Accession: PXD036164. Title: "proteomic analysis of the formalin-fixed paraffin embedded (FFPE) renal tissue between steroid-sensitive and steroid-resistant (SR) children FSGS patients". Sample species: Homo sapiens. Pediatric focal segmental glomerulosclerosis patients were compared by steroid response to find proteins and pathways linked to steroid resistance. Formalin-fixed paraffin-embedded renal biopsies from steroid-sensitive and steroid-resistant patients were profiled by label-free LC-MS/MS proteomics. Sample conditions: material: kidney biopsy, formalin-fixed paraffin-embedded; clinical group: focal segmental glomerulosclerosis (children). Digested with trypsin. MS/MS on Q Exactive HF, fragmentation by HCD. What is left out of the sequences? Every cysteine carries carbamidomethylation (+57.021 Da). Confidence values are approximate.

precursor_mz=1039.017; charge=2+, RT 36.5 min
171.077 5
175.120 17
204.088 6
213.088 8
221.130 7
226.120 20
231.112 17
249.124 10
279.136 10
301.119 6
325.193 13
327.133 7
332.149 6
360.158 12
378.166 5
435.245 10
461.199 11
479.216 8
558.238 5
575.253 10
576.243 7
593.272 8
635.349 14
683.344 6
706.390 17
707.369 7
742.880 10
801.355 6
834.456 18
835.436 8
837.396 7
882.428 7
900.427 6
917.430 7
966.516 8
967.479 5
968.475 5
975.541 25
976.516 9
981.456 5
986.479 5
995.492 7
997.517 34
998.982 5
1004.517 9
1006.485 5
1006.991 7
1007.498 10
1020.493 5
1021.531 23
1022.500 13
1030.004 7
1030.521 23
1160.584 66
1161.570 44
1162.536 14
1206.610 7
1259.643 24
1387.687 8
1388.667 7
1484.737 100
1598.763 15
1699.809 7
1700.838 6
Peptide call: FTETNPQVYYQASLRPY (confident, 99%)
PTMs: none
Elemental formula: C96H137N23O29
Calculated monoisotopic mass: 2075.9953 Da
Intensity explained: 52%
Bonds covered: 12 of 16
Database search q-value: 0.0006
Observed mass: 2076.019 Da
Specificity: one end was not made by the enzyme
Peak identities:
171.077 5 unassigned
175.120 17 unassigned
204.088 6 unassigned
213.088 8 unassigned
221.130 7 a2+
226.120 20 int(PQ)
231.112 17 b2-H2O+
249.124 10 b2+
279.136 10 y2+
301.119 6 unassigned
325.193 13 unassigned
327.133 7 int(YY)
332.149 6 unassigned
360.158 12 b3-H2O+
378.166 5 b3+
435.245 10 unassigned
461.199 11 b4-H2O+
479.216 8 b4+
558.238 5 unassigned
575.253 10 b5-H2O+
576.243 7 unassigned
593.272 8 unassigned
635.349 14 y5+
683.344 6 unassigned
706.390 17 y6+
707.369 7 unassigned
742.880 10 y12++
801.355 6 b7-NH3+
834.456 18 y7+
835.436 8 unassigned
837.396 7 unassigned
882.428 7 unassigned
900.427 6 b8-NH3+
917.430 7 b8+
966.516 8 unassigned
967.479 5 unassigned
968.475 5 unassigned
975.541 25 unassigned
976.516 9 unassigned
981.456 5 unassigned
986.479 5 unassigned
995.492 7 unassigned
997.517 34 y8+
998.982 5 unassigned
1004.517 9 unassigned
1006.485 5 unassigned
1006.991 7 unassigned
1007.498 10 unassigned
1020.493 5 unassigned
1021.531 23 unassigned
1022.500 13 unassigned
1030.004 7 prec-H2O++
1030.521 23 unassigned
1160.584 66 y9+
1161.570 44 unassigned
1162.536 14 unassigned
1206.610 7 unassigned
1259.643 24 y10+
1387.687 8 y11+
1388.667 7 unassigned
1484.737 100 y12+
1598.763 15 unassigned
1699.809 7 unassigned
1700.838 6 unassigned